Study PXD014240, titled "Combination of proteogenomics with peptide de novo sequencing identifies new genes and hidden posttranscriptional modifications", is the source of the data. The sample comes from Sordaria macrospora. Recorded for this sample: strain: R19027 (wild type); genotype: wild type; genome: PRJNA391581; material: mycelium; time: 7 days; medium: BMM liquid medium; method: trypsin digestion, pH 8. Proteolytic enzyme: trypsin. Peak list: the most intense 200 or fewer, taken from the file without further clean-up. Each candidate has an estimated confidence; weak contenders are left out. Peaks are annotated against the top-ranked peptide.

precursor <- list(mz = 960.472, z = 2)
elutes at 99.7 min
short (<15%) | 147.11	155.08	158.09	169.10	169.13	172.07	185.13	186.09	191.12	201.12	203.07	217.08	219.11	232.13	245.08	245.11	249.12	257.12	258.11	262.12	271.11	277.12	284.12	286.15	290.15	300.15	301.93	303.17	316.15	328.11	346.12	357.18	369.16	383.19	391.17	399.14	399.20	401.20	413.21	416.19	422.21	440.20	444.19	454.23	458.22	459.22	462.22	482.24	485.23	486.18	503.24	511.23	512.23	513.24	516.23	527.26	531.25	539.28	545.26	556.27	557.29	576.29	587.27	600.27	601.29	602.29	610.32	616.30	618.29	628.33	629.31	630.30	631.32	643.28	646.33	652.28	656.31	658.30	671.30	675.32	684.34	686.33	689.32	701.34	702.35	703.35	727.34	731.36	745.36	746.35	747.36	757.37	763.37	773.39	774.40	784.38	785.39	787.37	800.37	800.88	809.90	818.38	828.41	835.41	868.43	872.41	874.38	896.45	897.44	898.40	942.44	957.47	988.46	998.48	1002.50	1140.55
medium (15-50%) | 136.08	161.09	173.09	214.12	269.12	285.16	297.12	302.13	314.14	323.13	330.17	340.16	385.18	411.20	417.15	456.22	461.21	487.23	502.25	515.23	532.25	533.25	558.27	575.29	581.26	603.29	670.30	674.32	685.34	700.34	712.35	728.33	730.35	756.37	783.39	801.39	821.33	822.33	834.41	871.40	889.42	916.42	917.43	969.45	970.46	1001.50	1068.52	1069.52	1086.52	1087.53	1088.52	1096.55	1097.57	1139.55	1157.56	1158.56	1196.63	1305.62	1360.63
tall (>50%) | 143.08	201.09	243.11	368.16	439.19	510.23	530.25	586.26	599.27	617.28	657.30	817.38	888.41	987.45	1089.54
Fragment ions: 161.09 y2, 232.13 y3, 303.17 y4, 545.26 y7, 616.30 y8, 763.37 y9, 834.41 y10, 201.09 b2, 302.13 b3, 417.15 b4, 530.25 b5, 617.28 b6, 730.35 b7, 801.39 b8, 916.42 b9, 987.45 b10, 1086.52 b11, 1157.56 b12, 143.08 y2-H2O, 214.12 y3-H2O, 285.16 y4-H2O, 746.35 y9-NH3, 817.38 y10-NH3, 284.12 b3-H2O, 399.14 b4-H2O, 512.23 b5-H2O, 599.27 b6-H2O, 712.35 b7-H2O, 783.39 b8-H2O, 898.40 b9-H2O, 969.45 b10-H2O, 1068.52 b11-H2O, 1139.55 b12-H2O, 173.09 a2, 502.25 a5, 243.11 internal AGN, 257.12 internal NAA, 290.15 internal AFA, 300.15 internal LAD, 314.14 internal AGNA, 316.15 internal DLS, 328.11 internal ETD-H2O, 330.17 internal TDL, 346.12 internal ETD, 513.24 b5-H2O 13C, 531.25 b5 13C, 600.27 b6-H2O 13C, 618.29 b6 13C, 747.36 y9-NH3 13C, 784.38 b8-H2O 13C, 785.39 b8-H2O 13C2, 818.38 y10-NH3 13C, 835.41 y10 13C, 970.46 b10-H2O 13C, 988.46 b10 13C, 1069.52 b11-H2O 13C, 1087.53 b11 13C, 1140.55 b12-H2O 13C, 1158.56 b12 13C
ID: AETDLSLADAVAFAGNAAAAA
Conf.: firm
Could also be: nothing close
Modifications: none
Molecular formula: C82H130N22O31
Calculated monoisotopic mass: 1918.9272 Da
Backbone bonds with an ion: 16 of 20
Source protein: Uncharacterized protein (SMACR_06292, A0A8S8ZWH9)
Species: Sordaria macrospora
Observed mass: 1918.929 Da
Order not shown by the fragments: A1-E2, G15-A17